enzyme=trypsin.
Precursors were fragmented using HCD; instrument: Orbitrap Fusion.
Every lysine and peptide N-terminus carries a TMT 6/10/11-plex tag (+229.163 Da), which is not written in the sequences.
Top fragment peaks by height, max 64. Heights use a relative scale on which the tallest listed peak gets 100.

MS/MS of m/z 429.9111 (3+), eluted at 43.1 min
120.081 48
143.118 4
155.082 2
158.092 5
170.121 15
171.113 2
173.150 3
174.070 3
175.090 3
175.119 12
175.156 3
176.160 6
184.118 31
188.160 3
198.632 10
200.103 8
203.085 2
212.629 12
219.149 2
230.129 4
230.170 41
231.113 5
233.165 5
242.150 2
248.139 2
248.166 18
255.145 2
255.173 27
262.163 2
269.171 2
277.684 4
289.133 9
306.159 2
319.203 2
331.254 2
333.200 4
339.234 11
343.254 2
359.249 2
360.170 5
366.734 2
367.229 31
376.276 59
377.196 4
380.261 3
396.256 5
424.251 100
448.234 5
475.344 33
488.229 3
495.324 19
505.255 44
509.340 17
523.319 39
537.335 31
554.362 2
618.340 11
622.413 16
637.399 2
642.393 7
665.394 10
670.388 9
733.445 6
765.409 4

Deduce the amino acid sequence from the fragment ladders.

The 3+ precursor at m/z 429.9111 corresponds to a neutral mass of 1286.711 Da.

y series, reading in from the C-terminus, initial value water plus a proton (19.018):
y1 175.119: +156.101 = R
y2 306.159: +131.040 = M
y3 377.196: +71.037 = A
y4 448.234: +71.038 = A
y5 505.255: +57.021 = G
y6 618.340: +113.085 = L/I
y7 765.409: +147.069 = F
What remains between the final y ion and the whole peptide (MH+)? 522.31 = a gap that fits H + R, after taking off the terminal +229.16 (order open)

b fragments, read from the N-terminus, starting with one proton (1.007):
b1 367.229: +366.222 = H with the terminal +229.16
b2 424.251: +57.022 = G
b3 523.319: +99.068 = V
b4 670.388: +147.069 = F

With a calculated mass of 1286.712 Da, HGVFIGAAMR is the matched peptide. These steps cannot tell L from I.

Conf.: 99%
Ion assignments:
175.12: y1
306.16: y2
377.20: y3
448.23: y4
505.26: y5
618.34: y6
765.41: y7
367.23: b1
184.12: b1²⁺
424.25: b2
212.63: b2²⁺
523.32: b3
262.16: b3²⁺
670.39: b4
158.09: y1-NH3
289.13: y2-NH3
360.17: y3-NH3
488.23: y5-NH3
339.23: a1
396.26: a2
495.32: a3
642.39: a4
143.12: int IG-CO
171.11: int IG
175.09: int AM-CO
200.10: int GAA
203.09: int AM
242.15: int IGA
120.08: imm. F
230.17: whole tag